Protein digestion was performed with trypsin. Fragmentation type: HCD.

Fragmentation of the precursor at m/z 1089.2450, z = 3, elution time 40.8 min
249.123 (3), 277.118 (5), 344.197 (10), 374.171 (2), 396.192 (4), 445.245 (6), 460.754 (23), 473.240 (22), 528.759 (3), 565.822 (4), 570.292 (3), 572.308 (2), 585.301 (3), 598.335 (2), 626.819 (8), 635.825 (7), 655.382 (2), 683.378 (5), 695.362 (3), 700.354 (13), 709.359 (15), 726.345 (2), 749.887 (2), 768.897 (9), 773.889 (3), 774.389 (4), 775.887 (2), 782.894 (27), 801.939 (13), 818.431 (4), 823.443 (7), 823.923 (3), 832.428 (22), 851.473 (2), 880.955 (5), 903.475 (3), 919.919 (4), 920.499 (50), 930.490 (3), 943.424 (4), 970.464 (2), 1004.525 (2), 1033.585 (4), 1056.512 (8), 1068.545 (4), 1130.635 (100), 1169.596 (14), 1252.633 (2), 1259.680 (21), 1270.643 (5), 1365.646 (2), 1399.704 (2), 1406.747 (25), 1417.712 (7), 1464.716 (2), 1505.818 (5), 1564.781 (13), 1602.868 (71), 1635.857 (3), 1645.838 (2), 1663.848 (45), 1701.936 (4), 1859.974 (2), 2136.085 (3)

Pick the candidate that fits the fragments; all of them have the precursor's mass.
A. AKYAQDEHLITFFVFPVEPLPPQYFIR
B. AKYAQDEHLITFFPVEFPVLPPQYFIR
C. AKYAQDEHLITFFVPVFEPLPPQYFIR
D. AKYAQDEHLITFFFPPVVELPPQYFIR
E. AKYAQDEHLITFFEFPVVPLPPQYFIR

Answer: C (AKYAQDEHLITFFVPVFEPLPPQYFIR).

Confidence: secure
Peak identities:
  249.123 int TF
  277.118 int FE
  344.197 int FVP
  374.171 int FEP
  396.192 int TFF
  460.754 y7(2+)
  473.240 int PVFE
  528.759 b9(2+)
  565.822 y9(2+)
  570.292 int PVFEP
  585.301 b10(2+)
  598.335 y4
  626.819 b11-H2O(2+)
  635.825 b11(2+)
  683.378 int PVFEPL
  695.362 y11-NH3(2+)
  700.354 b12-H2O(2+)
  709.359 b12(2+)
  773.889 b13-H2O(2+)
  774.389 b13-H2O(2+) 13C
  782.894 b13(2+)
  801.939 y13(2+)
  823.443 y6
  832.428 b14(2+)
  851.473 y14(2+)
  880.955 b15(2+)
  903.475 y7-NH3
  920.499 y7
  930.490 b16(2+)
  943.424 b8
  1033.585 y8
  1056.512 b9
  1068.545 b18(2+)
  1130.635 y9
  1169.596 b10
  1252.633 b11-H2O
  1259.680 y10
  1270.643 b11
  1399.704 b12-H2O
  1406.747 y11
  1417.712 b12
  1505.818 y12
  1564.781 b13
  1602.868 y13
  1635.857 a14
  1645.838 b14-H2O
  1663.848 b14
  1701.936 y14
  1859.974 b16
  2136.085 b18